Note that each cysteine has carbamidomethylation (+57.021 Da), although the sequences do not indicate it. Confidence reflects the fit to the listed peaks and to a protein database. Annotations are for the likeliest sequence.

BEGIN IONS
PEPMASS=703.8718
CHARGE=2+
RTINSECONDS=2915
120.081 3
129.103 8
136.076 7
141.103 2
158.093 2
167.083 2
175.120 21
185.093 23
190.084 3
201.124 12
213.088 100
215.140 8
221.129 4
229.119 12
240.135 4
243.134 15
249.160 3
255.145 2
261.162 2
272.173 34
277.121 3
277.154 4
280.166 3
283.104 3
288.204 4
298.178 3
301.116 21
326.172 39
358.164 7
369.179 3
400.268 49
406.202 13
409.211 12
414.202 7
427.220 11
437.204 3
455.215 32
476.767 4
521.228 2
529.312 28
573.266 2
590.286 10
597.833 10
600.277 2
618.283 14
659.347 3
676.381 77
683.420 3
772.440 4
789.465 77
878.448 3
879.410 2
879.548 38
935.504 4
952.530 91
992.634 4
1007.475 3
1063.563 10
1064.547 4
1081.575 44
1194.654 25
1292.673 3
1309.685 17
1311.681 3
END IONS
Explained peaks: 175.12 [y1]; 272.17 [y2]; 400.27 [y3]; 529.31 [y4]; 676.38 [y5]; 789.47 [y6]; 952.53 [y7]; 476.77 [y7++]; 1081.58 [y8]; 1194.65 [y9]; 597.83 [y9++]; 1309.69 [y10]; 213.09 [b2]; 326.17 [b3]; 455.22 [b4]; 618.28 [b5]; 1007.48 [b8]; 158.09 [y1-NH3]; 255.15 [y2-NH3]; 772.44 [y6-NH3]; 935.50 [y7-NH3]; 1063.56 [y8-H2O]; 1064.55 [y8-NH3]; 437.20 [b4-H2O]; 185.09 [a2]; 298.18 [a3]; 427.22 [a4]; 590.29 [a5]; 201.12 [int. DL-CO]; 215.14 [int. LE-CO]; 229.12 [int. DL]; 243.13 [int. LE]; 249.16 [int. YL-CO]; 261.16 [int. LF]; 277.12 [int. FE]; 277.15 [int. YL]; 358.16 [int. DLE]; 406.20 [int. LEY]; 521.23 [int. DLEY]; 120.08 [F immonium]; 136.08 [Y immonium]
Rank 1: PDLEYLFEKPR, near certain
Share of listed intensity explained: 86%
From protein: Succinate dehydrogenase assembly factor 2, mitochondrial (SDHAF2, Q9NX18)
Position in protein: 156-166
Order not shown by the fragments: none

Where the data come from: The origin of the sample is Homo sapiens. MS/MS fragmentation: HCD.